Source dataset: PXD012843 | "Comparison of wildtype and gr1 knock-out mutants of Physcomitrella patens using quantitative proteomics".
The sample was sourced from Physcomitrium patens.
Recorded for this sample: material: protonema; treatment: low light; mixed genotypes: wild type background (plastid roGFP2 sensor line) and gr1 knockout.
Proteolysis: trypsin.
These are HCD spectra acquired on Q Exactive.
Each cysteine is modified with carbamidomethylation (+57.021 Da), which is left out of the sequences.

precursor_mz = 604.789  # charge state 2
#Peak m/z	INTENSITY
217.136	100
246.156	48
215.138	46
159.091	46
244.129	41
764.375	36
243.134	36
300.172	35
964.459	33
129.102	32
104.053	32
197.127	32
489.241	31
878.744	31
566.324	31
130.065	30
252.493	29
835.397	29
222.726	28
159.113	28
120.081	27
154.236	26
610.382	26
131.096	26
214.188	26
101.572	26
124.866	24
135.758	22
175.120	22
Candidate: MIEAQFGADAR 0.99
Modified residues: none | Molecular formula: C51H81N15O17S | Bond coverage: 6 of 10 | Taxon: Physcomitrium patens
Annotated peaks:
104.053: M immonium
120.081: F immonium
175.120: y1
217.136: a2
246.156: y2
489.241: y5
764.375: y7
835.397: y8
964.459: y9